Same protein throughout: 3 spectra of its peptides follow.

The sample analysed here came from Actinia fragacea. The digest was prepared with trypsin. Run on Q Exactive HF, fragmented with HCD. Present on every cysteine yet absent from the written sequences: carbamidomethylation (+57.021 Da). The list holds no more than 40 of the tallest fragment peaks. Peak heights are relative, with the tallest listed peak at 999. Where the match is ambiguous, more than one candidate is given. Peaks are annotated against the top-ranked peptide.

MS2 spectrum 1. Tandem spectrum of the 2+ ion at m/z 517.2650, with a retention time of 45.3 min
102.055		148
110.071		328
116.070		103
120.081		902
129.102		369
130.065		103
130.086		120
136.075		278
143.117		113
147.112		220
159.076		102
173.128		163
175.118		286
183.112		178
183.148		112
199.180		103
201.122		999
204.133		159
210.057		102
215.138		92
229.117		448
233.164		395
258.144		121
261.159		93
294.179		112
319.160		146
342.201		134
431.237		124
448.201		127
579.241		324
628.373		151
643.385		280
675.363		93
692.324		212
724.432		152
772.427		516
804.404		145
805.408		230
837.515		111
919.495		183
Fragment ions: 102.055 is imm. E | 129.102 is y1-H2O | 130.086 is y1-NH3 | 147.112 is y1 | 201.122 is a2 | 204.133 is y2 | 229.117 is b2 | 319.160 is y3 | 342.201 is b3 | 448.201 is y4 | 579.241 is y5 | 692.324 is y6 | 805.408 is y7
Sequences that fit:
1. LDLLMEDGK 0.99

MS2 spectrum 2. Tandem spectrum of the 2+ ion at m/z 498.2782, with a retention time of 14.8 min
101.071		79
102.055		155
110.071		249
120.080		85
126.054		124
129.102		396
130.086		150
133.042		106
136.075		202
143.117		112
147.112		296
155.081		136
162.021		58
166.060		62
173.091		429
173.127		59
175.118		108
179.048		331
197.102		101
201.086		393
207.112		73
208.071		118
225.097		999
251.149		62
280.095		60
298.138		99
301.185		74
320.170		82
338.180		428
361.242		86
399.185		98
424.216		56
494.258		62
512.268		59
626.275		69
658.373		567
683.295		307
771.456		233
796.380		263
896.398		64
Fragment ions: 102.055 is imm. E | 110.071 is imm. H | 129.102 is y1-H2O | 130.086 is y1-NH3 | 147.112 is y1 | 173.091 is AE-CO internal | 197.102 is a2 | 201.086 is AE internal | 225.097 is b2 | 251.149 is HL internal | 298.138 is PAE internal | 320.170 is b3-H2O | 338.180 is b3 | 361.242 is y3 | 399.185 is PAET internal | 512.268 is PAETL internal | 658.373 is y6 | 771.456 is y7
Sequences that fit:
1. SHLPAETLK 0.98

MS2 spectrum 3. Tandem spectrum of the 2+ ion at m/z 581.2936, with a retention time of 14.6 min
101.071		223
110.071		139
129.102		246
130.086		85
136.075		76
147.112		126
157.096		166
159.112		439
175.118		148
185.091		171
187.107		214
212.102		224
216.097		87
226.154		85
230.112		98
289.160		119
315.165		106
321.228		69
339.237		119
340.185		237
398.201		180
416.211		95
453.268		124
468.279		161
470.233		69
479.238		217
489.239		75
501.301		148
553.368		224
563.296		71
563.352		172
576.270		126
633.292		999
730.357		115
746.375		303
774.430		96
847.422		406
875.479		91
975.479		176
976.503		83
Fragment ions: 101.071 is imm. Q | 159.112 is a2 | 175.118 is y1 | 187.107 is b2 | 212.102 is QT-H2O internal | 216.097 is GSA internal | 230.112 is QT internal | 289.160 is y2 | 315.165 is b3 | 398.201 is b4-H2O | 416.211 is b4 | 479.238 is y9-H2O++ | 489.239 is y4 | 576.270 is y5 | 633.292 is y6 | 746.375 is y7 | 847.422 is y8 | 975.479 is y9
Sequences that fit:
1. SVQTIGSAENR 0.99

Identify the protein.
Succinate dehydrogenase [ubiquinone] flavoprotein subunit, mitochondrial (LOC116293155, A0A6P8HUS3, Actinia tenebrosa).

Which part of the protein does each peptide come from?
LDLLMEDGK (222-230), SHLPAETLK (369-377), SVQTIGSAENR (575-585).

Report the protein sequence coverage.
The sequence coverage is 29 of 664 residues, equal to 4%.